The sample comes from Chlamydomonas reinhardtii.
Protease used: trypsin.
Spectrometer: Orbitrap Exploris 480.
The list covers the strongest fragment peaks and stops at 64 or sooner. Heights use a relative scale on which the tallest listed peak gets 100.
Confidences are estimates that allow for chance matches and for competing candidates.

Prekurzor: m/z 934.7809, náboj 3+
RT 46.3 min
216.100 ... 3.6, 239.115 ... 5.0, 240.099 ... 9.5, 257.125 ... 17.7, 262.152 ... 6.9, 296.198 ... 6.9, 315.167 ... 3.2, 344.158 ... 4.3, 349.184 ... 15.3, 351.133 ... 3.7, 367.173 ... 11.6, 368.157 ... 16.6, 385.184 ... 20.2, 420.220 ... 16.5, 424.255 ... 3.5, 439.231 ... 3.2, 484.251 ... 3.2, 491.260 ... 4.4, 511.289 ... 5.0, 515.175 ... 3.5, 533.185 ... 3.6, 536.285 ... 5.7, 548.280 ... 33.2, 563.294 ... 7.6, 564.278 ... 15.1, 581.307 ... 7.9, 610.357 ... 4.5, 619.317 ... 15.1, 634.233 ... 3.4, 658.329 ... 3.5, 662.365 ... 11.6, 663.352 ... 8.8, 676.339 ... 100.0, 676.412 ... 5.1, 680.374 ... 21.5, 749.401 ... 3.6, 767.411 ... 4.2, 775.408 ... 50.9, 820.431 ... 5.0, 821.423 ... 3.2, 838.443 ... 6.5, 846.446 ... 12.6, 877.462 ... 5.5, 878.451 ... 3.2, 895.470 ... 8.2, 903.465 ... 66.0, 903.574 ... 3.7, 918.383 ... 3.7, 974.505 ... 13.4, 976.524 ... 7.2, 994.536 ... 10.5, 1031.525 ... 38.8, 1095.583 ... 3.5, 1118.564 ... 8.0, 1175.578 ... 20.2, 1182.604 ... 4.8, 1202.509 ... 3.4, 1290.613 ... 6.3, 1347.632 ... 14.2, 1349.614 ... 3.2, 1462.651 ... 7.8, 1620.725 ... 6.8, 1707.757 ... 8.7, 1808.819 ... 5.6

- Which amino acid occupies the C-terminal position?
  Arginine (R)

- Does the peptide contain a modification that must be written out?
  No.

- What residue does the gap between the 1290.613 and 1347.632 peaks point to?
  Spacing 57.019 -> glycine (G), residue mass 57.021.

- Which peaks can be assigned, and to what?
  676.339 y8 | 903.465 y11 | 775.408 y9 | 1031.525 y13 | 548.280 y6 | 680.374 b6 | 1175.578 y15 | 385.184 b3 | 257.125 b2 | 368.157 b3-NH3 | 420.220 y4 | 349.184 y3 | 564.278 b5-NH3 | 619.317 y7 | 1347.632 y17 | 974.505 y12 | 846.446 y10 | 662.365 b6-H2O | 367.173 b3-H2O | 994.536 b10 | 240.099 b2-NH3 | 663.352 b6-NH3 | 1707.757 y21 | 895.470 b9 | 1118.564 y14 | 581.307 b5 | 1462.651 y18 | 563.294 b5-H2O | 976.524 b10-H2O | 262.152 y2 | 296.198 int. PVV | 1620.725 y20 | 838.443 b8 | 1290.613 y16 | 1808.819 y22 | 877.462 b9-H2O | 239.115 b2-H2O | 511.289 int. PVVSAG | 820.431 b8-H2O | 1182.604 b12 | 491.260 y5 | 767.411 b7 | 216.100 int. SAG | 749.401 b7-H2O | 424.255 int. QPVV | 658.329 y8-H2O | 1095.583 b11 | 315.167 int. VSAG | 821.423 b8-NH3

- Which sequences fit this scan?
  QQQPVVSAGVTSGTDGDGSGAGAVGAGAASSR
Estimated confidence: 0.99

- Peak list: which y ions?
  y2, y3, y4, y5, y6, y7, y8, y9, y10, y11, y12, y13, y14, y15, y16, y17, y18, y20, y21 and y22.

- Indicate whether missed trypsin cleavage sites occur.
  No.